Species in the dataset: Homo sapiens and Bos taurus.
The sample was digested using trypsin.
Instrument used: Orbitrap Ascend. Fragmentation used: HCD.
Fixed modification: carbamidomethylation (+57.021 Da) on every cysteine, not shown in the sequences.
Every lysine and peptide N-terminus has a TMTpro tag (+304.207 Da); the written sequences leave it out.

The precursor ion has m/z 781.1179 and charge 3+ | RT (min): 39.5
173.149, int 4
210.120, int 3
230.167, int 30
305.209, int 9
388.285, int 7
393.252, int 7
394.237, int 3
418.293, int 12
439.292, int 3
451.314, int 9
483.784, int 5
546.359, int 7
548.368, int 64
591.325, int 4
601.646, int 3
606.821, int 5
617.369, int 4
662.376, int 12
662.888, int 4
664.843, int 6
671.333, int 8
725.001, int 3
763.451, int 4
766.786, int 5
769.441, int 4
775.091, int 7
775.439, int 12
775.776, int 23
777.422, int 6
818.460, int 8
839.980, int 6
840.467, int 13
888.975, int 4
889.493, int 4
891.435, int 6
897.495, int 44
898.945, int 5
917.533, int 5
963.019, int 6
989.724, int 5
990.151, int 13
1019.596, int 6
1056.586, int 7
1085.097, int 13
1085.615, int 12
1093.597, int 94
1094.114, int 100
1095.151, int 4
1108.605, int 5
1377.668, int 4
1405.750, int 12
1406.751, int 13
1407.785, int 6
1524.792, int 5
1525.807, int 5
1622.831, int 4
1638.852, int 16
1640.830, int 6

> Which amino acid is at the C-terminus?
Lysine [K].

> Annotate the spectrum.
whole tag (305.209), b1 (418.293), y1 (451.314), b2 (546.359), y2 (548.368), KND internal (662.376), precursor-NH3 3+ (775.439), precursor-NH3 3+ isotope (775.776), b5 (818.460), b10 2+ (839.980), b11-NH3 2+ (888.975), y11-H2O 2+ (889.493), b11 2+ (897.495), b6 (917.533), y7-NH3 (1407.785)

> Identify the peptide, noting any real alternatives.
LQASNVTNKNDPK, 99%

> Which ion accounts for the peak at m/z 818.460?
m/z 818.460 is due to b5, that is, the first 5 residues (LQASN), charge 1+.

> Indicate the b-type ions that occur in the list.
b1, b2, b5, b6, b10 and b11.

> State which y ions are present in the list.
y1 and y2.

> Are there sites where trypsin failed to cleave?
Count: 1. Location: after K9.